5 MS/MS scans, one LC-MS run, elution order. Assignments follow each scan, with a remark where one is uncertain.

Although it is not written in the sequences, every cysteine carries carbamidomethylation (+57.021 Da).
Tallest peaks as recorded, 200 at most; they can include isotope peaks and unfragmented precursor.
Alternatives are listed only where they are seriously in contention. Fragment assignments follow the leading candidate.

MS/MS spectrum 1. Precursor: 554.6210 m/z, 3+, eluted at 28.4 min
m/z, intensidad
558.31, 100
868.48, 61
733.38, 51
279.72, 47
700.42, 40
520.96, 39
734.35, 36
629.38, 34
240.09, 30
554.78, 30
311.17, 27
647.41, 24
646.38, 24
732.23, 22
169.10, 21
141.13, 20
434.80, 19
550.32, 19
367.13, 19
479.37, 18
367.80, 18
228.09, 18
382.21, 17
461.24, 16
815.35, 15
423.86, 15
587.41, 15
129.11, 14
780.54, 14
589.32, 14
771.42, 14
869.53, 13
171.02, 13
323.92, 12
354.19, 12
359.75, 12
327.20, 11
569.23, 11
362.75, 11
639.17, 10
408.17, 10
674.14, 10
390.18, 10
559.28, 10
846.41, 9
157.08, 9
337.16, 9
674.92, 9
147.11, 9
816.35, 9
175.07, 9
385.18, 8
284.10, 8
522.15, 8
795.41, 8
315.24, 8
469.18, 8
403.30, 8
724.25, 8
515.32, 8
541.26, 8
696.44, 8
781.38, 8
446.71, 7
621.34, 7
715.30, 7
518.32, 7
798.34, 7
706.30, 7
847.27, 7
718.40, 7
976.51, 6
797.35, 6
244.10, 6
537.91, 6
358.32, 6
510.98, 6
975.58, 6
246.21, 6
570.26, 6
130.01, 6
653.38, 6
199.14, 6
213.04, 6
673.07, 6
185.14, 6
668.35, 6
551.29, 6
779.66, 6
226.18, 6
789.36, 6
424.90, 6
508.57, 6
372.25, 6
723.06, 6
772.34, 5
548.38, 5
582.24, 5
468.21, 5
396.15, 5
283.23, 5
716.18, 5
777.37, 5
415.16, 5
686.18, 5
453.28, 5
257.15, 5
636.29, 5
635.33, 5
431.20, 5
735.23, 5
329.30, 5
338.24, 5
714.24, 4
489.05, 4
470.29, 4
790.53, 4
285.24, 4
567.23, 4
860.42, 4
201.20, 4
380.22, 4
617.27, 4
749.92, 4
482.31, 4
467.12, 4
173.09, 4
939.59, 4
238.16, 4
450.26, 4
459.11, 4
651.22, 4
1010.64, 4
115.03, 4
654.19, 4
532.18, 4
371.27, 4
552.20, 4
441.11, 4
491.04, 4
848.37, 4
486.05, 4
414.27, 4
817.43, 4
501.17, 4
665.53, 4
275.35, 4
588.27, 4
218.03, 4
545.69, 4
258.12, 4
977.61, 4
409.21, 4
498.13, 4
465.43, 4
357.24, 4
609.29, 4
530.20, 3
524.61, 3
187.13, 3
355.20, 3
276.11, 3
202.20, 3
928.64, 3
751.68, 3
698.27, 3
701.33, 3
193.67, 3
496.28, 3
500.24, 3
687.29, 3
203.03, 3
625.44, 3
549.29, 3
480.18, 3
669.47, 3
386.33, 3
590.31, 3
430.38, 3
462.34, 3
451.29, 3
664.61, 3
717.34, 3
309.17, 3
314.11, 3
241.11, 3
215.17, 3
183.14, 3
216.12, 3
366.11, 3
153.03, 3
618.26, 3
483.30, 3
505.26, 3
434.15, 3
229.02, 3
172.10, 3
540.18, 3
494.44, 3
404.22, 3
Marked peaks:
147.11,y(1) +K
403.30,y(3) +KQ
518.32,y(4) +D
589.32,y(5) +A
646.38,y(6) +G
323.92,y(6)(2+)
733.38,y(7) +S
846.41,y(8) +I
423.86,y(8)(2+)
975.58,y(9) +E
639.17,y(12)(2+) +TTV
732.23,y(14)(2+) +DA
780.54,y(15)(2+) +P
520.96,y(15)(3+)
199.14,b(2) +TP
314.11,b(3) +D
385.18,b(4) +A
587.41,b(6) +TT
815.35,b(8) +VE
408.17,b(8)(2+)
569.23,b(6)-18
171.02,a(2)
367.13,b(4)-18 or y(7)(2+)
629.38,y(6)-17 or b(13)(2+)
386.33,b(4)+i
404.22,y(3)+i
590.31,y(5)+i
816.35,b(8)+i
Putative IDs:
#1 TPDATTVEISGADKQK picked at isotope +1: near certain

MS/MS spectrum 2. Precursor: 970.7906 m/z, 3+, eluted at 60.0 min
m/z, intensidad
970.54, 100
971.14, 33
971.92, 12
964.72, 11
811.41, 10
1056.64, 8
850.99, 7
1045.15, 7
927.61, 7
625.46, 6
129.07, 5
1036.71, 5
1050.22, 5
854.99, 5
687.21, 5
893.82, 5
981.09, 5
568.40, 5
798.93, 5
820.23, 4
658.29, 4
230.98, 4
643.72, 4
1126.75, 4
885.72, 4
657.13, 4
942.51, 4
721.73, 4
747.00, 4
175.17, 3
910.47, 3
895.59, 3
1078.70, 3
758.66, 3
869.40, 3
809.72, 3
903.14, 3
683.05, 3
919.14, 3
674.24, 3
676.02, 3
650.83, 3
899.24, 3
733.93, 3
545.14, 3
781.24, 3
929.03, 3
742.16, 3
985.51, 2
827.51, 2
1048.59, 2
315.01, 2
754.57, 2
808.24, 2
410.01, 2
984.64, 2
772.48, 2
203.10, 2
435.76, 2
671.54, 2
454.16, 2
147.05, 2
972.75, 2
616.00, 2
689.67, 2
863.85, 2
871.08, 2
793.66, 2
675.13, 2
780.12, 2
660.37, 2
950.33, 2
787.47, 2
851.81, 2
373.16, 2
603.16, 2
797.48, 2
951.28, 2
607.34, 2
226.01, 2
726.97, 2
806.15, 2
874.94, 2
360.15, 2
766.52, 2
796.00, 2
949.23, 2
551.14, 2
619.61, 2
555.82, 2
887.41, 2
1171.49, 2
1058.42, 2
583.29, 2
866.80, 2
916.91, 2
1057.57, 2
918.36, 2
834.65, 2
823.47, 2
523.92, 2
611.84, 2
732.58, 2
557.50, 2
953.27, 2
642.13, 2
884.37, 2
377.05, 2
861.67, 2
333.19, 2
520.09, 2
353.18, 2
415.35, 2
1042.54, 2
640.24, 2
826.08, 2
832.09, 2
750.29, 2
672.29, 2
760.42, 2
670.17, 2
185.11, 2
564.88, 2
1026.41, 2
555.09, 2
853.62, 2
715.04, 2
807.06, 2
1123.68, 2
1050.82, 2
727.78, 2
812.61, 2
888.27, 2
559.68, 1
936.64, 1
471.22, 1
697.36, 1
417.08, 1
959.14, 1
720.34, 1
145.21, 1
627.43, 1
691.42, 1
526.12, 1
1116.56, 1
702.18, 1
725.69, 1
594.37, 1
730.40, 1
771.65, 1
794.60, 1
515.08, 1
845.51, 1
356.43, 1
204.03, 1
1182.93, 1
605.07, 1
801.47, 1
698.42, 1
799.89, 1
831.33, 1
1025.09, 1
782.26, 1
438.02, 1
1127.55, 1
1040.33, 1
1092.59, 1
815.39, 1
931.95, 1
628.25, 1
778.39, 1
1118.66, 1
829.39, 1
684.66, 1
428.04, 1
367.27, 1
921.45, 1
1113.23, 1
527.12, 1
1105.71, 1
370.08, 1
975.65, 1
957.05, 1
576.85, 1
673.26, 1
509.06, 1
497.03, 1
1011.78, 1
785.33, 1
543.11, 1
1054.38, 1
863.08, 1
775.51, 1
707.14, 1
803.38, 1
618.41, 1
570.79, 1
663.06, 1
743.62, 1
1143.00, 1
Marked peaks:
175.17,y(1) +R
471.22,y(4) +PAQ
568.40,y(5) +P
625.46,y(6) +G
754.57,y(7) +E
811.41,y(8) +G
942.51,y(9) +M
1056.64,y(10) +N
903.14,y(17)(2+)
981.09,y(18)(2+) +R
1045.15,y(19)(2+) +Q
1126.75,y(20)(2+) +Y
850.99,y(23)(3+) +GKI
230.98,b(2) +TE
360.15,b(3) +E
658.29,b(6) +GKI
732.58,b(13)(2+)
927.61,b(16)(2+) +MMQ
984.64,b(17)(2+) +N
1050.22,b(18)(2+) +M
1078.70,b(19)(2+) +G
964.72,precursor-18(3+)
812.61,y(8)+i
1057.57,y(10)+i
Putative IDs:
#1 TEEGKIYQRPFGGMMQNMGEGPPAQR picked at isotope +1: near certain

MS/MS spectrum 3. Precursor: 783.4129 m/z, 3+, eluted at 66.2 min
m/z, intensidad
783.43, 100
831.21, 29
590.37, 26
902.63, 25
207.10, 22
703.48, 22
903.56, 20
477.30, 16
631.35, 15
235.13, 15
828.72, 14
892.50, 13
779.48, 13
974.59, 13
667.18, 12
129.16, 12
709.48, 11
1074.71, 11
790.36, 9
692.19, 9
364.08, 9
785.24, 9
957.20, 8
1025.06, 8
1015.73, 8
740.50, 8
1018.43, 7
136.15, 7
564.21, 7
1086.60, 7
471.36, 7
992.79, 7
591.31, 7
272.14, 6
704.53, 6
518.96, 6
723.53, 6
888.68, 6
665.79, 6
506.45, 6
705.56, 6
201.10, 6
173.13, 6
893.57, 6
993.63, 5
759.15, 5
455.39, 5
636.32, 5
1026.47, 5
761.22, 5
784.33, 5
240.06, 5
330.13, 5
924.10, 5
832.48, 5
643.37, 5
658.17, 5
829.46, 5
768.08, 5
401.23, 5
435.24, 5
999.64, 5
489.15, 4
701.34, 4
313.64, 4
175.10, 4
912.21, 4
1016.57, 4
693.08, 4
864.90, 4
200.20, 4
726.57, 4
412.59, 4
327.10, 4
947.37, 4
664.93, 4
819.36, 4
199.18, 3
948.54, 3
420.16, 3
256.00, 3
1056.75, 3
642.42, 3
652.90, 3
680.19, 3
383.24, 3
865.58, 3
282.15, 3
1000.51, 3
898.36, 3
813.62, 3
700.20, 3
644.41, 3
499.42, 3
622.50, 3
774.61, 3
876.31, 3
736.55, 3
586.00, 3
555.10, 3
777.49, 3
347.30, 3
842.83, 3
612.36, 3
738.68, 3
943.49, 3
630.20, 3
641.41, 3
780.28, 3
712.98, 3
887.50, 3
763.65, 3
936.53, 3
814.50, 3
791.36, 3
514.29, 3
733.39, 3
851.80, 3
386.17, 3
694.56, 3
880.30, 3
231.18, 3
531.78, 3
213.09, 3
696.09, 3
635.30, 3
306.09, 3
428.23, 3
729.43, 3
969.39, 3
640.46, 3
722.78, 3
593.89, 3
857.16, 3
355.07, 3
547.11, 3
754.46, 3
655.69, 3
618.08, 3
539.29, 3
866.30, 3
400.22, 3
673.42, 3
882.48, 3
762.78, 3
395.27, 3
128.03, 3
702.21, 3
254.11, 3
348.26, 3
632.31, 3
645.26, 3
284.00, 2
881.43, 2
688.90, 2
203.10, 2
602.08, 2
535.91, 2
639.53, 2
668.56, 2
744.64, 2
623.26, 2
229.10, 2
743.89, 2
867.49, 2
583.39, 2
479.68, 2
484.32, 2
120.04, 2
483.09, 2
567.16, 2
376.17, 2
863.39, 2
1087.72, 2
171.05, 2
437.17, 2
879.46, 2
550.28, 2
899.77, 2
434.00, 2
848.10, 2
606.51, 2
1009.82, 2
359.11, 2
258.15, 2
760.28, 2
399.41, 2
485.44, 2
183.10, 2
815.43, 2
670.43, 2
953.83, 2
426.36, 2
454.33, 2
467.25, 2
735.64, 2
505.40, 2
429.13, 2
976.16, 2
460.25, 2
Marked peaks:
175.10,y(1) +R
376.17,y(3) +NS
477.30,y(4) +T
590.37,y(5) +L
703.48,y(6) +I
902.63,y(8) +AQ
1015.73,y(9) +I
1086.60,y(10) +A
736.55,y(14)(2+)
828.72,y(16)(2+) +SP
892.50,y(17)(2+) +K
957.20,y(18)(2+) +E
992.79,y(19)(2+) +A
235.13,b(2) +AY
364.08,b(3) +E
435.24,b(4) +A
564.21,b(5) +E
779.48,b(7) +KS
1018.43,b(10) +PAA
631.35,b(12)(2+) +KD
667.18,b(13)(2+) +A
723.53,b(14)(2+) +I
759.15,b(15)(2+) +A
460.25,y(4)-17
207.10,a(2)
692.19,b(6) or y(13)-18(2+)
136.15,immonium Y
591.31,y(5)+i
704.53,y(6)+i
1016.57,y(9)+i
1087.72,y(10)+i
Putative IDs:
#1 AYEAEKSPAAKDAIAQILTNSR picked at isotope +1: near certain

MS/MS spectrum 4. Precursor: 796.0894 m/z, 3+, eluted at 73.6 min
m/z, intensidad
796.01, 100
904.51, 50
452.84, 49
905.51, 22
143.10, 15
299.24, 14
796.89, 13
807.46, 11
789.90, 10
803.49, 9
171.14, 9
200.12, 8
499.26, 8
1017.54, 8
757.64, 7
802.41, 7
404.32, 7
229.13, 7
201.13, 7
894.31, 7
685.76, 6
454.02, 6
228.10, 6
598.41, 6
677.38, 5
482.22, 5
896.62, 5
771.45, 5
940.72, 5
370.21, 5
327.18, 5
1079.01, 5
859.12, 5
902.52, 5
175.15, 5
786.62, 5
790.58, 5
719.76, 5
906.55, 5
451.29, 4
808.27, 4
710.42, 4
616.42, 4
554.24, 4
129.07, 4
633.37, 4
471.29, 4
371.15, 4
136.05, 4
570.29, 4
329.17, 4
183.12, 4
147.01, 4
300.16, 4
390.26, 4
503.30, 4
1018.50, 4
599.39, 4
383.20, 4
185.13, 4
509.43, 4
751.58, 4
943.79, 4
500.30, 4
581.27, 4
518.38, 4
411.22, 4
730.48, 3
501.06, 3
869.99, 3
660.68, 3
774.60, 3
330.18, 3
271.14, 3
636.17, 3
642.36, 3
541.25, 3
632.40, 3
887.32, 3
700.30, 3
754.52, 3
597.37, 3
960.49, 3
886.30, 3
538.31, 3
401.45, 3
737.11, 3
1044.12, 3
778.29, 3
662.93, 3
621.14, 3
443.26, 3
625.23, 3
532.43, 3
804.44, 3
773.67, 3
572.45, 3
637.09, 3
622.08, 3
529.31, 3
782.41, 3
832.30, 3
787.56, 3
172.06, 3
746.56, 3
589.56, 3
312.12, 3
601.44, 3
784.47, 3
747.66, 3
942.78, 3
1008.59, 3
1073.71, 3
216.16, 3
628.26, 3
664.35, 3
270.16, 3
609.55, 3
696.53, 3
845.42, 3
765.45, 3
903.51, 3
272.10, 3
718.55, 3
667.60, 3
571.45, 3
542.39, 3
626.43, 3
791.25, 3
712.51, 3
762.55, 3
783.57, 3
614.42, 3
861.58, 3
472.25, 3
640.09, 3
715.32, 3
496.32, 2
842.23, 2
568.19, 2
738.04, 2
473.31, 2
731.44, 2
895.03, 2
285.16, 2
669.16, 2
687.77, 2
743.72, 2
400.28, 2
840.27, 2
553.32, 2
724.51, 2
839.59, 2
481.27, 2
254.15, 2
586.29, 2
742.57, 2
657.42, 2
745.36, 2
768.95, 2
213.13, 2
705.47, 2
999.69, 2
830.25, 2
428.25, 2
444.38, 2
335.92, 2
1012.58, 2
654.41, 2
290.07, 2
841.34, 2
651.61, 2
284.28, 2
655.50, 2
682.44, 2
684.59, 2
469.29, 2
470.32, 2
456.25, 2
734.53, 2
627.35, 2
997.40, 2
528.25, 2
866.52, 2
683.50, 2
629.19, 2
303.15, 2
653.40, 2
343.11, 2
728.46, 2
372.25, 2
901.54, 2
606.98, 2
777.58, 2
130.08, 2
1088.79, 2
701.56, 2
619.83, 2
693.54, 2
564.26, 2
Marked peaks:
175.15,y(1) +R
554.24,y(4) +HLE
653.40,y(5) +V
327.18,y(5)(2+)
710.42,y(6) +G
807.46,y(7) +P
404.32,y(7)(2+)
904.51,y(8) +P
452.84,y(8)(2+)
1017.54,y(9) +L
802.41,y(15)(2+)
859.12,y(16)(2+) +N
171.14,b(2) +AV
299.24,b(3) +Q
370.21,b(4) +A
499.26,b(5) +E
598.41,b(6) +V
896.62,b(9) +ANI
482.22,b(5)-17
143.10,a(2)
471.29,a(5)
570.29,a(6)
500.30,b(5)+i
808.27,y(7)+i
905.51,y(8)+i
1018.50,y(9)+i
Putative IDs:
#1 AVQAEVANINDSGVLPPGVHLER picked at isotope +1: near certain

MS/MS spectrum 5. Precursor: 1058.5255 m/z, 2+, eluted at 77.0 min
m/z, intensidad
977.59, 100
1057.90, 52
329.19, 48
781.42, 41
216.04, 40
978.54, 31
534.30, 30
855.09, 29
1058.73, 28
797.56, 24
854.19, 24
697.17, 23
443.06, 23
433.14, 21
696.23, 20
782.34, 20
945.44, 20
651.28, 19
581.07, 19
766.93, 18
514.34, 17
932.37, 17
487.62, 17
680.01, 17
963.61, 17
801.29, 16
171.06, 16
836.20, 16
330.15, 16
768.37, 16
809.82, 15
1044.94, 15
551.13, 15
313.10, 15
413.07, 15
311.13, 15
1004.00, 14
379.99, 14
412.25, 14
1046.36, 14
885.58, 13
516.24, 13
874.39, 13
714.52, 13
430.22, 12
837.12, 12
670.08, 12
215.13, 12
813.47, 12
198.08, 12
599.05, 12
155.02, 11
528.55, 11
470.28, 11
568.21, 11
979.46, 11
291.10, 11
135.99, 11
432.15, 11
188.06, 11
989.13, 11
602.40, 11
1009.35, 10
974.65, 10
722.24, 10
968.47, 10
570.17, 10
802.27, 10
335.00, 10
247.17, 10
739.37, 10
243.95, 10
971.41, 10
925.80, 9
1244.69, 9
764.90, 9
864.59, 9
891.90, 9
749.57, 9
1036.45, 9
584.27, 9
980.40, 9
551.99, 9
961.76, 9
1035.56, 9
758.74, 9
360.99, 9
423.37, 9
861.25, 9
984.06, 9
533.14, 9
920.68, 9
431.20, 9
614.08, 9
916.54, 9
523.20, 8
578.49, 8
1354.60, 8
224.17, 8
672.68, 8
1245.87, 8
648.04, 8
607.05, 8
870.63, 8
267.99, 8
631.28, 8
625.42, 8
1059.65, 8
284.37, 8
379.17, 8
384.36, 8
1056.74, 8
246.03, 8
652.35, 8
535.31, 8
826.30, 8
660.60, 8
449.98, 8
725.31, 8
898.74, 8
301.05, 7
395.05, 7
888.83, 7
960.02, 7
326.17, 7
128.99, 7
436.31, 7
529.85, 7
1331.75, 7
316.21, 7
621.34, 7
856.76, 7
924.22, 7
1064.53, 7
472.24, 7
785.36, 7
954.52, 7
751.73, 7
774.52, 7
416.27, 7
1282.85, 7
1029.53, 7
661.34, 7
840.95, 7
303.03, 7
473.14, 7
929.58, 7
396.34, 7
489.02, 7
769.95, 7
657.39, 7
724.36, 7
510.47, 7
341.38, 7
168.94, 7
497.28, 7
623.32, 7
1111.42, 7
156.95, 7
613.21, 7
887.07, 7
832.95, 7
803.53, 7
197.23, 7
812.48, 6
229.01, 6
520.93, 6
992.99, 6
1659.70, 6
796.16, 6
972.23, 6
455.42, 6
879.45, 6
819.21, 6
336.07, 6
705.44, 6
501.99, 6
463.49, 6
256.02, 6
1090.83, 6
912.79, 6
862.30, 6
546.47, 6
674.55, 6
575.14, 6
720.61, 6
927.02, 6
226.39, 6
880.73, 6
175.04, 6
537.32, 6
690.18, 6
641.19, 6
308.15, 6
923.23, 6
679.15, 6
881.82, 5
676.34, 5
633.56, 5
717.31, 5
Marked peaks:
175.04,y(1) +R
329.19,y(3) +PG
514.34,y(5) +AN
724.36,y(7) +PI
781.42,y(8) +G
977.59,y(10) +PV
1244.69,y(13) +PGL
1331.75,y(14) +S
551.13,b(5)
785.36,b(7) +YA
215.13,y(2)-17
497.28,y(5)-17
155.02,b(2)-18
432.15,b(4)-18
433.14,b(4)-17
533.14,b(5)-18
696.23,b(6)-18
697.17,b(6)-17
768.37,b(7)-17
1009.35,b(10)-17
308.15,a(3)
523.20,a(5)
135.99,immonium Y
782.34,y(8)+i
978.54,y(10)+i
1245.87,y(13)+i
Putative IDs:
#1 N[+0.9840]GYNTYASPGLPVGPIANPGR: toss-up
#2 NGYN[+0.9840]TYASPGLPVGPIANPGR: long shot

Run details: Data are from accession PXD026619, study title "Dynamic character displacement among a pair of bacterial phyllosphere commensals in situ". Organisms in this study: Rhizobium sp. Leaf68 and Sphingomonas sp. Leaf257. Cell pellets lysed in urea with sonication, reduced, alkylated, trypsin digested, C18 desalted; analysed by nanoUPLC on Orbitrap Fusion Tribrid, 3% ACN/0.1% FA resolubilization. For digestion, trypsin was used. For these measurements the instrument was Orbitrap Fusion and fragmentation was done by HCD. The fragment scans are low resolution (about ±0.5 m/z).